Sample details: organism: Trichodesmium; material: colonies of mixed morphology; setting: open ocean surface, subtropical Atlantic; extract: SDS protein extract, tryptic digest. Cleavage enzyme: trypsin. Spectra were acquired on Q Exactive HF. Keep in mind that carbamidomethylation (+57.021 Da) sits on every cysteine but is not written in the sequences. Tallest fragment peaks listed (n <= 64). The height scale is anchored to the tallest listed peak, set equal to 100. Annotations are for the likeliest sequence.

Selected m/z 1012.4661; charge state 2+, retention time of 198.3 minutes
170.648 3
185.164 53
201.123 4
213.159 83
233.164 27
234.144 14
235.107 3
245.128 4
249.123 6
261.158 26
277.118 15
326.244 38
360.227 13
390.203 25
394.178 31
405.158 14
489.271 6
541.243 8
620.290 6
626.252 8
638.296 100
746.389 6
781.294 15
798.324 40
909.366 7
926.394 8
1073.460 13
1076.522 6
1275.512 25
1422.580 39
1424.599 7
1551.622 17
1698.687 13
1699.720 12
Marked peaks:
185.164: a_2
213.159: b_2
233.164: internal-LF-CO
234.144: y_2
235.107: internal-FS
245.128: internal-PF
249.123: internal-FE-CO
261.158: internal-LF
277.118: internal-FE
326.244: b_3
360.227: internal-VLF
390.203: internal-LFE
394.178: y_3
405.158: internal-CPF
489.271: internal-VLFE
541.243: y_4
620.290: y_5-H2O
638.296: y_5
781.294: y_6-NH3
798.324: y_6
909.366: y_7-NH3
1073.460: y_8
1275.512: y_10
1422.580: y_11
1551.622: y_12
1698.687: y_13
Match: IVLFEFSDFQCPFCSK
Reliability: 99%
Modifications: only the fixed ones
Calculated mass: 2022.9220 Da
Error: -2.1 ppm
Intensity explained: 92%
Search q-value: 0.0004
Observed mass: 2022.918 Da